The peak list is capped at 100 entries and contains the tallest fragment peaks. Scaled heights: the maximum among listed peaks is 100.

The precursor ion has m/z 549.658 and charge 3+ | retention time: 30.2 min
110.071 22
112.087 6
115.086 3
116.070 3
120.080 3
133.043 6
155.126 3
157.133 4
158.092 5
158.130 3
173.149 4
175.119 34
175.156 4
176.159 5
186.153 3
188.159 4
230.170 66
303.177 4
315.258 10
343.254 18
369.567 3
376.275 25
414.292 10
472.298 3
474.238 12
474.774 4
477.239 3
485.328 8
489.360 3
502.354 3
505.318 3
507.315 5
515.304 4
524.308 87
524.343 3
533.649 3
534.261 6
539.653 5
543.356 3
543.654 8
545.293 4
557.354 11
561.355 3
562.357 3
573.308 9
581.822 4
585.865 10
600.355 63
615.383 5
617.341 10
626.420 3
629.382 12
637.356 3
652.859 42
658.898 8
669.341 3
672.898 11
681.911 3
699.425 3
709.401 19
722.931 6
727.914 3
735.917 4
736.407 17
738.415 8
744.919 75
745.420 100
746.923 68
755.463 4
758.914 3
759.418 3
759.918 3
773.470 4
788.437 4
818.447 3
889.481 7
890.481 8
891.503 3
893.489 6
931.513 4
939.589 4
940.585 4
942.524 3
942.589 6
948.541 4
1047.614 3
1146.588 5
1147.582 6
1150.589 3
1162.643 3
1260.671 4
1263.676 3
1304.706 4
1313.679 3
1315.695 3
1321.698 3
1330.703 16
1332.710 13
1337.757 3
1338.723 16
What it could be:
- (tmt)-LAADVGK(tmt)GSSQR (prob. 99%)
Modifications: a TMT 6/10/11-plex tag on the N-terminus and a TMT 6/10/11-plex tag on K7
Formula: C64[13C]8H125N19[15N]2O22
Theoretical neutral mass: 1645.9517 Da
Intensity explained: 43%
Bond coverage: 10 of 11
Neutral mass: 1645.952 Da
Stretches of unproven order: G6-K7
Assignments: 112.087 (immonium R-NH3), 158.092 (y1-NH3), 175.119 (y1), 230.170 (tag ion), 303.177 (y2), 315.258 (a1), 343.254 (b1), 414.292 (b2), 474.774 (y7^2+), 477.239 (y4), 485.328 (b3), 515.304 (y8-H2O^2+), 524.308 (y8^2+), 534.261 (y5), 543.654 (prec-H2O^3+), 557.354 (b7^2+), 573.308 (y9-NH3^2+), 581.822 (y9^2+), 585.865 (b8^2+), 600.355 (b4), 617.341 (y10^2+), 629.382 (b9^2+), 652.859 (y11^2+), 672.898 (b10^2+), 699.425 (b5), 931.513 (y7-NH3), 948.541 (y7), 1047.614 (y8), 1162.643 (y9), 1304.706 (y11)

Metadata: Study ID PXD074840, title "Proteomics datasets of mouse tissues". The biological material was derived from Mus musculus. Sample details: strain: C57BL/6N; sex: male and female mixed in TMT set. Protease: trypsin. Tandem mass spectra were obtained on Orbitrap Exploris 240 by means of HCD fragmentation.